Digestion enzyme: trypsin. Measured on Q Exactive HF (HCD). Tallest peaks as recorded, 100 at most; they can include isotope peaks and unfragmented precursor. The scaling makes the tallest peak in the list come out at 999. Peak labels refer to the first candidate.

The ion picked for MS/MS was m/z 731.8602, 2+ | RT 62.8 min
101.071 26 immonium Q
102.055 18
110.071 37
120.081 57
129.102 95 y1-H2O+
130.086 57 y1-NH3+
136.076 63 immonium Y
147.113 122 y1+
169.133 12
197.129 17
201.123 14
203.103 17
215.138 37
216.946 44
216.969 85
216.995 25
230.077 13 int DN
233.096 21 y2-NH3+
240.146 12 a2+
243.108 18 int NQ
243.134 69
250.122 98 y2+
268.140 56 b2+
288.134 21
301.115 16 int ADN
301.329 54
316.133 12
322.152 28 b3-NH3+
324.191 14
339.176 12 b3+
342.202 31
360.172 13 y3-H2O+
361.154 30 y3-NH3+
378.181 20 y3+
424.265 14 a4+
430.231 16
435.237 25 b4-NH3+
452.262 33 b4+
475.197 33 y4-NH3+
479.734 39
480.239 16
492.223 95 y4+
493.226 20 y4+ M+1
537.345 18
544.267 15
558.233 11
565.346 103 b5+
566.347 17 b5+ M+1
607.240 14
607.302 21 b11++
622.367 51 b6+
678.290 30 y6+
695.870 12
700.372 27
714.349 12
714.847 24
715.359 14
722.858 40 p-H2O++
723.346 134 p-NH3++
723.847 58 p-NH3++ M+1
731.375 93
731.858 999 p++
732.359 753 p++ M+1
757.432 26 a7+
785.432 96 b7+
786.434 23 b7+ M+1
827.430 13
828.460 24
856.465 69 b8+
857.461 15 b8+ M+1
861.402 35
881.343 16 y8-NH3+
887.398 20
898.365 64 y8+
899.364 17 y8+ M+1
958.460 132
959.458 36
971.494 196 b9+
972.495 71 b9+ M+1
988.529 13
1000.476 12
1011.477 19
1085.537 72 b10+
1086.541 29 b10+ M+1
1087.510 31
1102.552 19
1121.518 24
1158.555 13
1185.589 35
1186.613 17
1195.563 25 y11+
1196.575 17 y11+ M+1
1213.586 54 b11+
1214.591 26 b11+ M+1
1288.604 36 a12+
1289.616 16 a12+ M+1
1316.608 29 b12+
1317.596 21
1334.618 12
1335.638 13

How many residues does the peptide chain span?
13 residues in total.

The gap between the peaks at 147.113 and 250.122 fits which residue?
That is a gap of 103.009, so it matches cysteine (C) (residue mass 103.009).

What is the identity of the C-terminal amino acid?
It is lysine (K).

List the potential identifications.
[-17.0265]-QRALLGYADNQCK
Reliability: 99%

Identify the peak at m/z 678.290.
The ion y6+ gives the peak at m/z 678.290; it corresponds to the last 6 residues (ADNQCK), charge 1+.

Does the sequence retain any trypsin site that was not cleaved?
Cleavage did not occur after R2; the total is 1.